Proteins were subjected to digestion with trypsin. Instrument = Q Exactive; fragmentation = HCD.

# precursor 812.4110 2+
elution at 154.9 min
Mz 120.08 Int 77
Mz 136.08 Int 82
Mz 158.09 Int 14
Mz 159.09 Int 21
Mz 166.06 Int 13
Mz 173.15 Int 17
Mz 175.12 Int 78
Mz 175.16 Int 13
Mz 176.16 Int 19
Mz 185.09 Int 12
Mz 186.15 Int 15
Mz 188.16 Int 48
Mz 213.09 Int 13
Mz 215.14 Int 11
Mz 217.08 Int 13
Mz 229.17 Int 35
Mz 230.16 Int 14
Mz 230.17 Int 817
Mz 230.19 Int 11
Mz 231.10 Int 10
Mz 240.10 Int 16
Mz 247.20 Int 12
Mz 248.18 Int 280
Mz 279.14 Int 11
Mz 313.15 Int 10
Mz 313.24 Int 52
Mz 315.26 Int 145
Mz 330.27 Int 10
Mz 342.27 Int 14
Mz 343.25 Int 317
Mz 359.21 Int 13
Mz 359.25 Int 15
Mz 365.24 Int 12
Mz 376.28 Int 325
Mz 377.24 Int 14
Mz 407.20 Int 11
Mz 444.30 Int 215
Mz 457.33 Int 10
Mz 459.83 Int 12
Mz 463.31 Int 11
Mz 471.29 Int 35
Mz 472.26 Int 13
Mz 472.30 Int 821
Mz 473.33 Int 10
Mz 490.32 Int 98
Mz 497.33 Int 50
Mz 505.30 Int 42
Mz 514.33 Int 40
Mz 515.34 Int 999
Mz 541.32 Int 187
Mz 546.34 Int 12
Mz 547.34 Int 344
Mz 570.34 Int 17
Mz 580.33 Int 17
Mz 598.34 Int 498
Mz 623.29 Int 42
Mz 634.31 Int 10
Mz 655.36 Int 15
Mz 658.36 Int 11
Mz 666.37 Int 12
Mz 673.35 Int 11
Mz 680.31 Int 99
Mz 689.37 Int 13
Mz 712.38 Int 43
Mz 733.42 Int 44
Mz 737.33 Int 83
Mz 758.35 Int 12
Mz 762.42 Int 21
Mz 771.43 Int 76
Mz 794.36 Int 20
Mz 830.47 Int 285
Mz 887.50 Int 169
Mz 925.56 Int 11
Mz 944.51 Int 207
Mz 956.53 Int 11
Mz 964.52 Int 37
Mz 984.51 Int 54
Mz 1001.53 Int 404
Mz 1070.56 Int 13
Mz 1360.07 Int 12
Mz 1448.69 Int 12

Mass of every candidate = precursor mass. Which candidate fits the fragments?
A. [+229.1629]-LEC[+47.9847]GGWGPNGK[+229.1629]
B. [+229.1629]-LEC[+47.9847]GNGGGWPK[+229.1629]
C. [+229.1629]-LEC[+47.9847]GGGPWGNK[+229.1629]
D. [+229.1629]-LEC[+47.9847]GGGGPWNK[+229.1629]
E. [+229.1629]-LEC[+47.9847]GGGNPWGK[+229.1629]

Option C: [+229.1629]-LEC[+47.9847]GGGPWGNK[+229.1629]. Count of matched b and y ions: 10 for A, 10 for B, 14 for C, 12 for D and 11 for E.

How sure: 0.90
Fragment matches: 159.09 is imm W | 230.17 is cleaved tag | 315.26 is a1 | 343.25 is b1 | 359.25 is y1-NH3 | 376.28 is y1 | 444.30 is a2 | 472.30 is b2 | 490.32 is y2 | 547.34 is y3 | 623.29 is b3 | 680.31 is b4 | 733.42 is y4 | 737.33 is b5 | 794.36 is b6 | 830.47 is y5 | 887.50 is y6 | 944.51 is y7 | 984.51 is y8-NH3 | 1001.53 is y8